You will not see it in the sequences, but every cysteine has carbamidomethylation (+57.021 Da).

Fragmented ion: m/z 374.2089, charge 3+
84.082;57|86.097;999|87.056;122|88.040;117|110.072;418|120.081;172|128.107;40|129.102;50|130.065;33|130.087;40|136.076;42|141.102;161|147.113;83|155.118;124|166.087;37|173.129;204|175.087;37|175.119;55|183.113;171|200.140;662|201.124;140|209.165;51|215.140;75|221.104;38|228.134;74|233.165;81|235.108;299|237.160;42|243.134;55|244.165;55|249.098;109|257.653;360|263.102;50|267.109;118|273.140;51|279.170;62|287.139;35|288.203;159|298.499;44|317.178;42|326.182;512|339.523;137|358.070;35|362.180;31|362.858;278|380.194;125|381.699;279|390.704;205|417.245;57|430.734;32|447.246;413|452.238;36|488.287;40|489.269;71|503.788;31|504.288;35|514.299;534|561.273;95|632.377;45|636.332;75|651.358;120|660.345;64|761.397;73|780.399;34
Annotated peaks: {"imm(L/I)": 86.097, "a(1)": 87.056, "imm(H)": 110.072, "y(1)": 175.119, "a(2)": 200.140, "LE-CO internal": 215.140, "b(2)": 228.134, "LE internal": 243.134, "EH-H2O internal": 249.098, "y(4)++": 257.653, "EH internal": 267.109, "y(2)": 288.203, "y(7)+++": 298.499, "y(5)-H2O++": 317.178, "y(5)++": 326.182, "LEH-H2O internal": 362.180, "LEH internal": 380.194, "y(6)-H2O++": 381.699, "y(6)++": 390.704, "y(3)": 417.245, "y(7)++": 447.246, "y(8)++": 503.788, "y(8)++ isotope": 504.288, "y(4)": 514.299, "y(5)": 651.358, "y(6)": 780.399}
Ranked matches:
- NILEHPEIR	firm
Calculated mass: 1119.6037 Da | Matched intensity: 64% | Cleavages seen: 8 of 8 | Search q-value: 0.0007

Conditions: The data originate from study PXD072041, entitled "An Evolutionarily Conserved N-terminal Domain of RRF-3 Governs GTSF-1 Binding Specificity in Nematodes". Organisms in this study: Caenorhabditis briggsae and Pristionchus pacificus. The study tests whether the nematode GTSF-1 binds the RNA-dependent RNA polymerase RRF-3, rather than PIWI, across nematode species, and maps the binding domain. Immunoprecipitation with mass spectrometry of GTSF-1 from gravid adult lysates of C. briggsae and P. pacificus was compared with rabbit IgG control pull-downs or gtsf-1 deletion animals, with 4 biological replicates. Protease used: trypsin. Instrument and fragmentation method: Q Exactive Plus, HCD.